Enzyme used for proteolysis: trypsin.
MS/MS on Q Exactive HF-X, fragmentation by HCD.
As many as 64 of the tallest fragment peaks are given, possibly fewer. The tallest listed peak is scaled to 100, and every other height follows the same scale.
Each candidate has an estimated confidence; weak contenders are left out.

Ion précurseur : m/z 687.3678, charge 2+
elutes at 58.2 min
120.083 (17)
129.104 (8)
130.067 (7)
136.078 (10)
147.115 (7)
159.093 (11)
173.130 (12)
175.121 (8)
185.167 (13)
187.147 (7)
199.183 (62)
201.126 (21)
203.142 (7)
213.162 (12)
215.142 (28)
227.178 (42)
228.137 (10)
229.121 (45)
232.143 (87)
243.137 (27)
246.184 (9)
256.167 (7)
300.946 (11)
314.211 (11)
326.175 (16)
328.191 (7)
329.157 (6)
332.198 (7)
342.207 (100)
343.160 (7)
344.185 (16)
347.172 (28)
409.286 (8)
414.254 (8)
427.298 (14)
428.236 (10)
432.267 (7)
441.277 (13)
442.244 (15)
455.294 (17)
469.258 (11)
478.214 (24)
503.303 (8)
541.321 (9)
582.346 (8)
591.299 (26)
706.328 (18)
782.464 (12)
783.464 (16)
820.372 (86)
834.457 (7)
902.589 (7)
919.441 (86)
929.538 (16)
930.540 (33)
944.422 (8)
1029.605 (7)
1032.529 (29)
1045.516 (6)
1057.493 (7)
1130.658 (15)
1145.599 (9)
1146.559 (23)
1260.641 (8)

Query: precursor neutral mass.
1372.721 Da [(m/z − 1.00728) × 2].

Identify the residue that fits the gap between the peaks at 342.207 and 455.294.
The match is leucine or isoleucine (L/I): gap 113.087, residue mass 113.084.

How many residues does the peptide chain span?
A total of 12 residues.

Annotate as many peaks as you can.
* 175.121 = y1+ +R
* 232.143 = y2+ +G
* 347.172 = y3+ +N[+0.9840]
* 478.214 = y4+ +M
* 591.299 = y5+ +I
* 706.328 = y6+ +D
* 820.372 = y7+ +N
* 919.441 = y8+ +V
* 1032.529 = y9+ +L
* 1260.641 = y11+ +DL
* 229.121 = b2+ +LD
* 342.207 = b3+ +L
* 455.294 = b4+ +L
* 201.126 = a2+
* 314.211 = a3+
* 427.298 = a4+
* 185.167 = int. LV-CO
* 199.183 = int. LL-CO
* 213.162 = int. LV
* 227.178 = int. LL
* 441.277 = int. DLLV

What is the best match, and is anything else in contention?
LDLLVNDIMN[+0.9840]GR (0.99)

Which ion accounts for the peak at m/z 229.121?
The peak at m/z 229.121 is b2+: the first 2 residues (LD), charge 1+.

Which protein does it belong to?
AAA family ATPase (KII88_07360, A0AB35G0P0, Leuconostoc gelidum), residues 177 to 188; the same sequence is also encoded elsewhere (other genes: 1).

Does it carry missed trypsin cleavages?
Missed sites: 0.